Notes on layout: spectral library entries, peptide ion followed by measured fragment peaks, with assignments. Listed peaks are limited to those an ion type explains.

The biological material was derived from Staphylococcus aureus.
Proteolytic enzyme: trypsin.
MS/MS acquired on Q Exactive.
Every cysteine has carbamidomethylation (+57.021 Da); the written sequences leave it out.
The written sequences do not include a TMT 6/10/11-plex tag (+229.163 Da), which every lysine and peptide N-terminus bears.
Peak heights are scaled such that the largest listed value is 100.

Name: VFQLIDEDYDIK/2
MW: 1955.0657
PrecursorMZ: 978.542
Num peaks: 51
101.071 1 Imm-Q
102.055 1 Imm-E
120.081 9 Imm-F
136.076 4 Imm-Y
201.123 1 internal-ID-CO
214.155 2 internal-QL-CO
229.118 1 internal-ID
230.170 100 whole tag
242.150 1 internal-QL
245.077 2 internal-DE
276.134 9 internal-FQ
301.244 35 a1
329.239 58 b1
342.202 1 internal-LID
360.104 3 internal-DED
376.276 54 y1
389.218 5 internal-FQL
394.122 1 internal-DYD
448.312 7 a2
473.188 2 internal-IDED
476.307 33 b2
489.360 88 y2
523.168 1 internal-DEDY
576.370 12 a3
586.377 1 y3-H2O
604.363 57 b3
689.455 11 a4
700.422 1 b4-NH3
717.449 42 b4
749.443 2 y4-H2O
767.450 34 y4
802.539 2 a5
830.534 21 b5
882.477 11 y5
928.533 2 b6-NH3
945.561 32 b6
993.507 4 y6-H2O
1011.520 20 y6
1046.607 2 a7
1074.604 10 b7
1108.538 1 y7-H2O
1126.546 21 y7
1189.630 23 b8
1239.631 17 y8
1449.709 1 b10-H2O
1462.758 2 y10-H2O
1463.744 4 y10-NH3
1467.721 31 b10
1480.770 5 y10
1580.809 5 b11
1627.842 14 y11
Confidence in the match: very strong, 99%

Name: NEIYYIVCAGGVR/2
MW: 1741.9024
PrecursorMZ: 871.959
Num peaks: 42
112.087 4 Imm-R-NH3
133.043 6 Imm-C(cam)
136.076 17 Imm-Y
158.092 8 y1-NH3
175.119 34 y1
230.170 100 whole tag
257.161 7 y2-NH3
289.096 4 internal-CAG
314.183 5 y3-NH3
316.218 10 a1
327.134 3 internal-YY
344.213 32 b1
346.118 5 internal-CAGG
371.204 9 y4-NH3
388.230 6 y4
440.218 6 internal-IYY
442.241 4 y5-NH3
445.261 27 a2
459.267 9 y5
473.256 77 b2
558.346 11 a3
586.340 45 b3
602.272 7 y6-NH3
619.298 12 y6
718.366 18 y7
721.408 6 a4
749.403 49 b4
831.451 20 y8
884.468 8 a5
912.466 65 b5
994.514 32 y9
997.555 5 a6
1025.551 34 b6
1124.619 19 b7
1157.577 59 y10
1253.630 8 y11-NH3
1270.661 37 y11
1284.648 4 b8
1355.690 3 b9
1381.693 4 y12-H2O
1399.703 21 y12
1469.731 4 b11
Confidence in the match: very strong, 99%

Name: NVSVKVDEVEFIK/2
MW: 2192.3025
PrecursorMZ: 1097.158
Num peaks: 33
230.170 100 whole tag
316.219 5 a1
344.213 33 b1
376.276 75 y1
415.286 16 a2
443.282 22 b2
489.360 22 y2
502.318 2 a3
512.305 2 b3-H2O
530.314 22 b3
600.872 4 b7(2+)
611.372 4 b4-H2O
629.382 15 b4
636.428 23 y3
714.930 2 b9(2+)
747.460 3 y4-H2O
765.470 12 y4
779.448 5 b10(2+)
852.985 3 b11(2+)
864.539 8 y5
958.648 5 a5
986.643 15 b5
993.580 14 y6
1085.712 7 b6
1108.609 8 y7
1200.734 18 b7
1207.677 5 y8
1301.784 2 a8
1329.774 10 b8
1428.841 2 b9
1557.890 5 b10
1564.936 3 y9
1704.958 2 b11
Confidence in the match: very strong, 99%